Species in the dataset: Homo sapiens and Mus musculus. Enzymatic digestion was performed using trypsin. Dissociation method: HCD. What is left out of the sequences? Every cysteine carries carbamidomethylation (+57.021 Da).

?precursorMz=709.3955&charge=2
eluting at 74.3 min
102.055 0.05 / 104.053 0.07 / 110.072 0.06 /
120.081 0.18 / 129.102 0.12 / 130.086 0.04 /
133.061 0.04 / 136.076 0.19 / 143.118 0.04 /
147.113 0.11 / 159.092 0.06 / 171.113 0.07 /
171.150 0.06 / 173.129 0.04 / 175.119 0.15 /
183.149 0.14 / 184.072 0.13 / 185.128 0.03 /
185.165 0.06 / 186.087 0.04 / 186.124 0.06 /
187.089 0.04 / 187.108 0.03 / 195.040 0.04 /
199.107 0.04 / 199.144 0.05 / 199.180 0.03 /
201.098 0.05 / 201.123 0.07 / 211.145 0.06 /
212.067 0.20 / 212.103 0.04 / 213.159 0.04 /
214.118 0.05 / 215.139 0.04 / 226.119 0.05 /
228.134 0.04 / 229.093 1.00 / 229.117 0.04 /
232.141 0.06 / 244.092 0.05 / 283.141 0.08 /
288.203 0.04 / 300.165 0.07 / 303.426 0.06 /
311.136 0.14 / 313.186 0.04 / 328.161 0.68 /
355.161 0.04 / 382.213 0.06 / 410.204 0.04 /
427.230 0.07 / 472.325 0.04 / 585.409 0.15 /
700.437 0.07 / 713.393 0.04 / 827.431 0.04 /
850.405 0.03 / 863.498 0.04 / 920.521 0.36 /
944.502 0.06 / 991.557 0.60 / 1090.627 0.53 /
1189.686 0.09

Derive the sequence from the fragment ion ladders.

Converting the precursor at m/z 709.3955 (2+) to neutral mass gives 1416.776 Da.

y-ion series, C-terminus onward, starting at 19.018 (water plus a proton):
y1 175.119: +156.101 = R
y2 288.203: +113.084 = L/I
y4 472.325: +184.122 = a mass that would fit A + L/I
y5 585.409: +113.084 = L/I
y6 700.437: +115.028 = D
y7 863.498: +163.061 = Y
y8 920.521: +57.023 = G
y9 991.557: +71.036 = A
y10 1090.627: +99.070 = V
y11 1189.686: +99.059 = V
Beyond the last y ion, up to the whole peptide (MH+): 228.10 = a mass that would fit D + L/I, or E + V, or M + P, or N + N

Stepping through the b ions from the N-terminus, beginning from a proton (1.007):
b2 229.093: +228.086 = a mass that would fit M + P, or N + N
b3 328.161: +99.068 = V
b4 427.230: +99.069 = V

Partial sequence: [228.086 Da]VVAGYDL[184.122 Da]LR. Mass does not tell L from I, so L stands for either.

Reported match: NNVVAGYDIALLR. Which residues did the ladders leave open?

- NN: calculated 228.086, observed 228.086
- AL: calculated 184.121, observed 184.122
The whole peptide comes to 1416.773 Da, against 1416.776 measured.

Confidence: 99%
Fragment annotation:
mz,ion
175.12,y1+
288.20,y2+
472.33,y4+
585.41,y5+
700.44,y6+
863.50,y7+
920.52,y8+
991.56,y9+
1090.63,y10+
1189.69,y11+
229.09,b2+
328.16,b3+
427.23,b4+
212.07,b2-NH3+
311.14,b3-NH3+
410.20,b4-NH3+
201.10,a2+
300.17,a3+
143.12,VA-CO internal
171.11,VA internal
171.15,VV-CO internal
185.13,IA internal
186.12,NV-CO internal
199.14,VV internal
201.12,DI-CO internal
214.12,NV internal
228.13,VAG internal
229.12,DI internal
313.19,NVV internal
136.08,imm. Y